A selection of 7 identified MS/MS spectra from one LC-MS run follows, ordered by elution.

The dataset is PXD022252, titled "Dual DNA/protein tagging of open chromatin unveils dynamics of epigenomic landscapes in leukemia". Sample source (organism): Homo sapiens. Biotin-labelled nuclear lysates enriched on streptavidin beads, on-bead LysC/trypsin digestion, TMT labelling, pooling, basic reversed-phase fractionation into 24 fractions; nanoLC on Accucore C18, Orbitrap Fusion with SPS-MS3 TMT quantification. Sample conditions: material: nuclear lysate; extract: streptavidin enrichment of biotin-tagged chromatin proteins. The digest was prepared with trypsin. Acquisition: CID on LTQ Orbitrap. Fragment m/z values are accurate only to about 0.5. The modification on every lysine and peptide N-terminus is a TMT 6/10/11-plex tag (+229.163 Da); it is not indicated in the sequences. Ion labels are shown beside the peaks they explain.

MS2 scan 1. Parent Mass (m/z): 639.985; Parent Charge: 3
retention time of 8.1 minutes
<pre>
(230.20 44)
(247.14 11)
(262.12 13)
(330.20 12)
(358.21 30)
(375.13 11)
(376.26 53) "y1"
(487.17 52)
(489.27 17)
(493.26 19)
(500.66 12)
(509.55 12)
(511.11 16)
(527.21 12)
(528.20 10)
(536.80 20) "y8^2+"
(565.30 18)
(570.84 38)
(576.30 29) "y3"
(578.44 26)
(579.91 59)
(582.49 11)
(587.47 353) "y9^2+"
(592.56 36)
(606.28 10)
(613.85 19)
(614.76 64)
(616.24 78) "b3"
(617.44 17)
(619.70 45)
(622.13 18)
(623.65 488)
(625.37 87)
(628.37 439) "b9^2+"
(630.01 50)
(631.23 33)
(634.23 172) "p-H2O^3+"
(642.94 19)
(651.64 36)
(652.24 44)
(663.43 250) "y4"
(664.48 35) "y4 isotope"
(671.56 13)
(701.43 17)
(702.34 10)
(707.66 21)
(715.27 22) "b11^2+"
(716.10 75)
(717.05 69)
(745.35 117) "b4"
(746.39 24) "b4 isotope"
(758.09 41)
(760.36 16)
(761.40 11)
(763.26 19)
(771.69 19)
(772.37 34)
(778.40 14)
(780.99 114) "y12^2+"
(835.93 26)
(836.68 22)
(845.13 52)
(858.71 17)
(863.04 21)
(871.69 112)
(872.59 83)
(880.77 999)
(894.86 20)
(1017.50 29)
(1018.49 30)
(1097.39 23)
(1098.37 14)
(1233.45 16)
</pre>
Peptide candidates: {"QEEETSGQDSSLK and a sodium ion in place of a proton (+21.982 Da), position not fixed by the fragments": "90%"}

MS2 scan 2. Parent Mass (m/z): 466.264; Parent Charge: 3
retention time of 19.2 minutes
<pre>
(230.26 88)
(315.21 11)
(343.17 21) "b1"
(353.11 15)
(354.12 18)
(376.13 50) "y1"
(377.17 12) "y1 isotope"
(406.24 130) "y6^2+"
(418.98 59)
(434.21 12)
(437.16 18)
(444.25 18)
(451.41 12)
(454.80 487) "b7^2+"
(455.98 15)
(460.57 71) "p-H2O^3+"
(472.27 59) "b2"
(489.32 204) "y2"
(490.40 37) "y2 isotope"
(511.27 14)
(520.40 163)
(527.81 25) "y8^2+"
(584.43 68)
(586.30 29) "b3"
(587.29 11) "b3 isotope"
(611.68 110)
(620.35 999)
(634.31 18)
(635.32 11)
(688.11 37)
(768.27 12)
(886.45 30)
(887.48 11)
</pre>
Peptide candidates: {"LENAGGDLK plus a sodium ion in place of a proton (+21.982 Da), site not determined": "90%"}

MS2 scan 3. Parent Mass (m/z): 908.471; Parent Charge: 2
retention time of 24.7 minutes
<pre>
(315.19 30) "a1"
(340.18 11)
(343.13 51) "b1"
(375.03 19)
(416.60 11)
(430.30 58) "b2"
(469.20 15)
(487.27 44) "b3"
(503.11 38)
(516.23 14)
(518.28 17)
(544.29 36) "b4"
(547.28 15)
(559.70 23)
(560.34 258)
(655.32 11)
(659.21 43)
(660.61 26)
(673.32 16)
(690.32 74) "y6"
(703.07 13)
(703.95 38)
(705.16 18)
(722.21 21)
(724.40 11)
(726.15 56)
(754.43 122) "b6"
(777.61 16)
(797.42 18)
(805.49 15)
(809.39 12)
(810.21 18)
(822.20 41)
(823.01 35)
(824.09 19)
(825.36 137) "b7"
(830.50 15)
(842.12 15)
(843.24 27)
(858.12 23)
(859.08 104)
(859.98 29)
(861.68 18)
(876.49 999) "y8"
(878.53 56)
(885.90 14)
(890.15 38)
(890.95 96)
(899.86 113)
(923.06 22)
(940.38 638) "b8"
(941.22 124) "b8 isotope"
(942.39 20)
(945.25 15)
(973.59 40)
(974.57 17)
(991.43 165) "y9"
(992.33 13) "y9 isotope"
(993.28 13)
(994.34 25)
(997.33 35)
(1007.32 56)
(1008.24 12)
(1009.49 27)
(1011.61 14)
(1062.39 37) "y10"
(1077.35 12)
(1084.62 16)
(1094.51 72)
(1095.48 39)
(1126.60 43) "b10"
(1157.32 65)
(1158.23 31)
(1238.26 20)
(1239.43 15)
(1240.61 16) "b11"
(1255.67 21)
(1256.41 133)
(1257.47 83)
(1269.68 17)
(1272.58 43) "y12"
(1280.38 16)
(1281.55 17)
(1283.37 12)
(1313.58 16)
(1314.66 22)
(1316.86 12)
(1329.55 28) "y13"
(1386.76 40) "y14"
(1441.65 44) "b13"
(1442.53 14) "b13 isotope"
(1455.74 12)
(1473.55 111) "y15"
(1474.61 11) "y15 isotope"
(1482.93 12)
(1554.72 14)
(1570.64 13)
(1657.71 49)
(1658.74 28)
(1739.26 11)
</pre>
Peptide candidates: {"LSGGPLAN(+0.98)GENSNLSR": "99%"}
PTMs: deamidation on N8; Molecular formula: C72[13C]4H127N22[15N]O28; Bond coverage: 10 of 15

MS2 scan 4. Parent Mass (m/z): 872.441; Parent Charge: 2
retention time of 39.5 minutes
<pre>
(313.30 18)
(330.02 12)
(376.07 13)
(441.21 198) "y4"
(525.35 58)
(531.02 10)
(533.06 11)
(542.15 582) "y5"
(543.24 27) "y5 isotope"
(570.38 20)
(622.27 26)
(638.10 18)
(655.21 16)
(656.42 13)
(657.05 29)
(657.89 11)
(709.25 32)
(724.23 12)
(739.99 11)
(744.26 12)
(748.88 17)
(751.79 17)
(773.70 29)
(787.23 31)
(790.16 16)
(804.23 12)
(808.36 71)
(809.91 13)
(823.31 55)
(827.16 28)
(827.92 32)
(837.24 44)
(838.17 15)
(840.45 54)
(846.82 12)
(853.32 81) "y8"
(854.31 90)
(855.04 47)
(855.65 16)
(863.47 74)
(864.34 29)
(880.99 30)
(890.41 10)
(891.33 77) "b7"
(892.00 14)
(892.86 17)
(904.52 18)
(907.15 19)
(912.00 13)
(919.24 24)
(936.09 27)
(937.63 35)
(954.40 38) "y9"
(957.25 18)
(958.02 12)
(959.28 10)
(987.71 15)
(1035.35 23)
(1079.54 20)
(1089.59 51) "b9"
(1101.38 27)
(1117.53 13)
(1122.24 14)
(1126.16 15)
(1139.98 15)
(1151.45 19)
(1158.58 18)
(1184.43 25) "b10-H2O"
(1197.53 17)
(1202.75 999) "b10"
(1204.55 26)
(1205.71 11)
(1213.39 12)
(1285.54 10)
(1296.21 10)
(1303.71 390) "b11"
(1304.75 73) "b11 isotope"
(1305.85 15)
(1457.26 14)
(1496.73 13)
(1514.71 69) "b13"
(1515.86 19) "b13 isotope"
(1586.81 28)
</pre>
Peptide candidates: {"GMIDGSTPTITPNPN": "99%"}
PTMs: only the fixed ones; Molecular formula: C71[13C]4H123N18[15N]O26S; Bond coverage: 6 of 14

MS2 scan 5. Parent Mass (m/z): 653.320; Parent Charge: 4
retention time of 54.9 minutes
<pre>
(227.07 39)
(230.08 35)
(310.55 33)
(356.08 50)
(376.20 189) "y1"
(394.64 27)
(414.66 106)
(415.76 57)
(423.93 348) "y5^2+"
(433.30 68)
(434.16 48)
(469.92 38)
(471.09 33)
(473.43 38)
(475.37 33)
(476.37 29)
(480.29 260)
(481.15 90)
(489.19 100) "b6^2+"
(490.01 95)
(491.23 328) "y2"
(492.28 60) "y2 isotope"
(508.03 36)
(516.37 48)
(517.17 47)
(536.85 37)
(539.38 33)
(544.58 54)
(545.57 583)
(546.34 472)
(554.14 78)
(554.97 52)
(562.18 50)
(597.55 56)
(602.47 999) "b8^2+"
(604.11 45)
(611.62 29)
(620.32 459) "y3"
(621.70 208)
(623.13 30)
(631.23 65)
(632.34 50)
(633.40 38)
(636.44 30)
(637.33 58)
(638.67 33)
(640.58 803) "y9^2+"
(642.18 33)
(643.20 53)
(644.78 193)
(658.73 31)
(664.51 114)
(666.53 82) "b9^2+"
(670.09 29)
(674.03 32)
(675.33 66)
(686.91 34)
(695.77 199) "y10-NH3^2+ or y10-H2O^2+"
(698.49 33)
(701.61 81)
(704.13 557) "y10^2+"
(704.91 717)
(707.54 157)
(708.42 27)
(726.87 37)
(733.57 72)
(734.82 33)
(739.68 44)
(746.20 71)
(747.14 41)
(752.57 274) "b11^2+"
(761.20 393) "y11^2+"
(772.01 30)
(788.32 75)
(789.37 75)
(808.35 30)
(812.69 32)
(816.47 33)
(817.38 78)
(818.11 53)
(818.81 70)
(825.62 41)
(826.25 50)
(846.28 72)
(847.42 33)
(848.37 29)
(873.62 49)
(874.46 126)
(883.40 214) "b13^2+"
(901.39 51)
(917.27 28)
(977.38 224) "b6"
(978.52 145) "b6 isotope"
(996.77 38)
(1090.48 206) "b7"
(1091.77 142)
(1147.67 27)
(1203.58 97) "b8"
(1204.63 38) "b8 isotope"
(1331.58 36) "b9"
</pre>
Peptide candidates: {"MEEQTEILQN(+0.98)GFNPEEDK": "85%", "MEEQTEILQNGFN(+0.98)PEEDK": "10%"}
Too few site-determining ions to place the modification firmly.
PTMs: deamidation on N10; Molecular formula: C106[13C]8H178N24[15N]2O41S; Bond coverage: 9 of 17

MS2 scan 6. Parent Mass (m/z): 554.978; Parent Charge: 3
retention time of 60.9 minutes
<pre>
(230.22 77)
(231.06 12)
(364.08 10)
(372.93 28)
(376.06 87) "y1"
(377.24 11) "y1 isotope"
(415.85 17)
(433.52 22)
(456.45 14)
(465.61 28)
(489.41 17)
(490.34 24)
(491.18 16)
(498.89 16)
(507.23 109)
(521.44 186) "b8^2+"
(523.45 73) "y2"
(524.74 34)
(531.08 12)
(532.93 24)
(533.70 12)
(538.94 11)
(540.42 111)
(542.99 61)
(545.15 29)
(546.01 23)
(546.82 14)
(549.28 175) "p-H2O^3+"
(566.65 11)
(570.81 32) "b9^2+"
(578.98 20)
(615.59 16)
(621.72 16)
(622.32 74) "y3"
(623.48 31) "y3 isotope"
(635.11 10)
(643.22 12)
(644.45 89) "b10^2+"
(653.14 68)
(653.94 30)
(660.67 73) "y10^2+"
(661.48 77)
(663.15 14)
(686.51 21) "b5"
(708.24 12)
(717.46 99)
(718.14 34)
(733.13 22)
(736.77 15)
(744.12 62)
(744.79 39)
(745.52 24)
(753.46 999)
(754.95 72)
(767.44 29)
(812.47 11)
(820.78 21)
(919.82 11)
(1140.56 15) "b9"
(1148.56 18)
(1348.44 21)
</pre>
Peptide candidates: {"IGQGTFGEVFK with a sodium ion in place of a proton (+21.982 Da); the site is not settled": "90%"}

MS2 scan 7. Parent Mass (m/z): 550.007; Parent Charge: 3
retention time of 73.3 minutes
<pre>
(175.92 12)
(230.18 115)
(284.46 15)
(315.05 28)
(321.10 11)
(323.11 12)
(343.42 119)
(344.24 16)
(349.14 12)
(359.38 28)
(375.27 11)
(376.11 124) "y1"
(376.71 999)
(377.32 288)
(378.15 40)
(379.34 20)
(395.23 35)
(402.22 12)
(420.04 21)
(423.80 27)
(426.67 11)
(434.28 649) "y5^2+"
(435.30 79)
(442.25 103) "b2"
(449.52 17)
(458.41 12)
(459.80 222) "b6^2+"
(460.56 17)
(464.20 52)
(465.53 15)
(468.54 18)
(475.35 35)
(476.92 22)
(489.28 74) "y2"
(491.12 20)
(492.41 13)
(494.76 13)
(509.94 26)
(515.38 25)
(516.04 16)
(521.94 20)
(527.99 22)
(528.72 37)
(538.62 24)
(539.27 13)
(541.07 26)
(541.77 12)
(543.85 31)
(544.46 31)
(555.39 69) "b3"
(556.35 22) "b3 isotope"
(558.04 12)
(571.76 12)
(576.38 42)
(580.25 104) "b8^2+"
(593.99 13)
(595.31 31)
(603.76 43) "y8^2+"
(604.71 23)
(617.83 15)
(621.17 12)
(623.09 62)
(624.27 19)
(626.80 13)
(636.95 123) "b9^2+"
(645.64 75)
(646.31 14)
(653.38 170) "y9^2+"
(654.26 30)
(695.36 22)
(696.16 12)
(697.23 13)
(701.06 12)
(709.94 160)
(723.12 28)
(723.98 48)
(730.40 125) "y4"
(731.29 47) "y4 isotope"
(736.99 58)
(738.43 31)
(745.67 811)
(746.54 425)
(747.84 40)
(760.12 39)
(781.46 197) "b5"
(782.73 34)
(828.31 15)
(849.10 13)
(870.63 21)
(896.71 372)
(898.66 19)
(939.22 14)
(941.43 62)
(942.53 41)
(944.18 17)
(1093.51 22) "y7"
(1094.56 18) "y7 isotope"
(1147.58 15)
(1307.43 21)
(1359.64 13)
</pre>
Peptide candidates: {"IVLPEDLQLK with a sodium ion in place of a proton (+21.982 Da) (unlocalised)": "90%"}